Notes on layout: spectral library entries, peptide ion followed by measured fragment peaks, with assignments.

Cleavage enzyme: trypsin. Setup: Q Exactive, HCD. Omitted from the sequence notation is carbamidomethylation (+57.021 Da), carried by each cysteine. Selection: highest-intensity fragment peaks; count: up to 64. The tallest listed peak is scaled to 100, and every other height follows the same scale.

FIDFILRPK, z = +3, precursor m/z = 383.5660
103.05=4.6;
110.07=1.1;
112.09=1.8 (R-17 immonium);
120.08=100.0 (F immonium);
123.12=2.5;
129.10=4.3 (y(1)-18);
130.07=1.7;
130.09=2.2 (y(1)-17);
136.07=2.2;
143.09=1.3;
147.11=2.4 (y(1));
157.11=1.1;
175.09=2.8;
175.12=2.1;
183.11=1.7;
183.15=1.1;
201.12=2.2 (ID-28 internal);
202.11=2.6;
217.10=1.7;
226.15=1.1 (y(2)-18);
229.12=3.2 (ID internal);
233.16=23.9 (a(2));
235.11=28.0 (DF-28 internal);
244.16=5.3 (y(2));
253.16=6.1;
254.16=1.5;
255.14=1.0;
261.16=3.6 (b(2));
263.10=8.0 (DF internal);
270.19=3.7 (LR internal);
285.19=1.1;
288.20=1.3;
313.72=1.5 (y(5)(2+));
345.64=1.9;
347.18=1.4;
348.22=1.2;
366.23=2.5;
376.18=5.2 (b(3));
385.25=4.0;
387.26=1.5 (y(6)(2+));
400.26=4.3 (y(3));
444.77=1.3 (y(7)(2+));
496.32=1.6 (y(4)-17);
498.34=2.6;
513.35=21.8 (y(4));
626.43=14.6 (y(5));
645.39=1.5;
773.50=4.4 (y(6));
888.53=5.0 (y(7))
Confidence in the match: 99%

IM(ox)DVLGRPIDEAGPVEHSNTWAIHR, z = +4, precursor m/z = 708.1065
110.07=95.5 (H immonium);
115.09=11.1;
120.08=44.3;
129.10=17.1;
130.06=10.6;
130.09=9.6;
132.08=8.6;
136.08=11.7;
147.11=13.6;
155.08=8.2 (GP internal);
159.09=27.7 (W immonium);
169.13=25.9;
173.13=8.6;
175.12=31.1 (y(1));
180.10=100.0;
187.11=8.2;
197.13=25.4 (b(2)-64);
201.12=16.6;
225.10=8.6 (HS internal);
226.12=19.2 (AGP internal);
235.12=7.1;
244.10=8.2;
248.16=13.4;
260.14=9.9 (TW-28 internal);
261.13=27.6 (b(2));
263.07=14.2 (M(ox)D internal);
288.13=8.9 (TW internal);
312.18=15.8 (y(2));
362.14=9.8 (M(ox)DV internal);
376.15=20.8 (b(3));
425.26=7.1 (y(3));
447.22=8.0 (a(4));
474.26=20.0;
475.22=7.6 (b(4));
483.26=11.1;
496.29=12.3 (y(4));
561.28=18.2 (y(9)(2+));
682.37=18.5 (y(5));
690.29=7.3;
692.36=10.1 (b(13)(2+));
748.03=9.2 (y(20)(3+));
748.38=16.4;
752.87=8.4;
780.39=10.7;
783.42=11.8 (y(6));
785.74=12.9 (y(21)(3+));
786.07=23.6 (y(21)(3+) 13C);
799.83=9.8;
818.75=7.0 (y(22)(3+));
819.09=14.3 (y(22)(3+) 13C);
835.34=18.8;
851.09=7.2;
851.43=20.6;
857.10=30.1 (y(23)(3+));
866.47=9.9;
884.78=11.0;
897.47=14.6 (y(7));
906.11=8.0 (y(24)(3+));
906.44=19.3 (y(24)(3+) 13C);
965.50=11.6;
966.49=11.7;
984.50=32.8 (y(8));
1121.56=14.6 (y(9));
1123.56=11.7
Confidence in the match: 99%

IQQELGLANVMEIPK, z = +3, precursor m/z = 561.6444
101.07=10.1 (Q immonium);
102.05=9.1 (E immonium);
104.05=7.7 (M immonium);
110.07=13.4;
120.08=24.8;
129.07=7.0;
129.10=31.0 (y(1)-18);
130.09=13.4 (y(1)-17);
136.07=25.2;
143.12=15.4;
147.11=24.1 (y(1));
158.09=5.3;
169.13=5.8;
171.11=4.7;
173.13=4.9;
175.12=7.4;
183.15=9.2;
185.16=7.2;
186.09=16.3;
186.12=14.0;
187.14=4.9;
197.13=9.2;
214.12=8.1;
215.14=5.0;
225.12=8.2 (b(2)-17);
226.15=18.7 (y(2)-18);
230.11=5.2;
240.10=11.7;
240.13=4.7;
242.15=10.5 (b(2));
244.16=100.0 (y(2));
256.14=4.8;
257.12=5.6;
258.11=9.1;
261.09=19.0;
270.17=4.8;
323.17=8.9;
354.16=7.3;
357.25=10.5 (y(3));
360.15=4.7 (VME internal);
369.14=4.8;
374.17=7.0 (MEI internal);
411.18=10.4;
428.21=5.6 (QELG internal);
474.20=9.3;
476.21=5.2;
486.29=9.0 (y(4));
499.25=9.8 (b(4));
524.27=6.9;
539.25=7.7;
539.32=8.3;
556.27=7.4;
559.35=7.3;
617.33=25.1 (y(5));
651.33=4.7 (b(6)-18);
652.33=5.2 (b(6)-17);
669.35=18.7 (b(6));
706.42=6.6;
716.40=9.1 (y(6));
764.42=5.5 (b(7)-18);
808.46=6.5;
830.43=11.3 (y(7));
901.46=6.2 (y(8));
1547.55=4.8
Confidence in the match: 98%

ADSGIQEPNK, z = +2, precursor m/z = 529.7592
110.07=26.3;
115.09=8.7;
127.09=10.0;
129.10=83.1 (y(1)-18);
130.09=33.6 (y(1)-17);
141.07=46.8;
141.10=100.0;
143.12=13.4;
145.06=6.6;
147.11=55.8 (y(1));
155.08=9.9;
159.08=31.8 (a(2));
167.08=6.5;
169.10=19.2;
171.08=7.4;
171.11=10.1;
175.12=11.4;
184.11=7.6;
186.12=23.7;
187.07=44.4 (b(2));
187.11=21.8;
200.14=10.7;
204.13=24.6;
212.10=23.8;
218.15=28.0;
226.12=10.7;
228.13=6.9;
230.11=7.4;
240.13=9.7;
242.08=10.3;
242.15=10.0;
256.13=10.4;
258.11=6.8;
261.15=17.3 (y(2));
270.14=11.6;
285.12=8.7;
288.12=26.0;
313.11=22.9 (b(4)-18);
317.22=8.6;
323.17=8.1;
331.12=7.1 (b(4));
340.15=9.3;
340.20=7.0 (y(3)-18);
341.18=12.6 (y(3)-17);
358.21=83.0 (y(3));
398.20=6.6;
469.24=23.3 (y(4)-18);
470.24=6.4;
487.25=11.5 (y(4));
492.77=9.4;
498.78=8.1;
544.28=7.3;
557.30=8.5;
597.30=12.9 (y(5)-18);
598.28=28.0 (y(5)-17);
614.32=6.5;
615.31=29.1 (y(5));
728.37=44.4;
743.36=7.7;
773.41=11.4;
785.40=17.6;
786.44=18.8;
872.44=17.9 (y(8));
873.47=23.7
Confidence in the match: 99%

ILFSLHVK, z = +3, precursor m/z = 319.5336
102.09=3.2;
103.05=4.1;
110.07=28.2 (H immonium);
114.56=3.7;
116.98=2.5;
120.08=100.0 (F immonium);
123.12=19.0;
129.10=6.1 (y(1)-18);
130.09=4.8 (y(1)-17);
133.07=10.8;
134.99=3.4;
136.07=2.5;
138.06=3.0;
139.07=1.9;
143.09=11.9;
145.05=9.2;
147.11=6.4 (y(1));
156.10=4.8;
159.06=2.7;
162.07=2.5;
162.09=3.8;
165.05=15.8;
173.13=2.5;
184.13=6.6;
187.08=19.5;
190.12=2.4;
199.18=16.6 (a(2));
202.11=26.4;
207.11=6.7;
209.14=9.4;
216.12=5.8;
223.15=2.5;
227.17=2.7 (b(2));
233.16=18.4;
235.10=2.8;
237.13=14.3;
243.14=6.8;
245.15=3.2;
246.13=3.8;
246.18=7.4 (y(2));
250.15=2.6;
251.15=8.1;
256.13=3.9;
259.08=4.1;
261.10=3.4;
261.16=2.5;
265.16=3.0;
279.05=3.6;
284.18=2.8;
297.06=4.2;
301.14=2.3;
302.13=15.8;
338.18=30.3 (SLH internal);
350.22=3.4 (LHV internal);
365.71=2.0 (y(6)(2+));
383.24=12.2 (y(3));
416.22=2.0;
437.25=9.1 (SLHV internal);
457.25=4.5;
485.24=4.1;
496.32=4.2 (y(4));
556.32=2.2;
583.35=23.4 (y(5));
730.42=7.5 (y(6))
Confidence in the match: 99%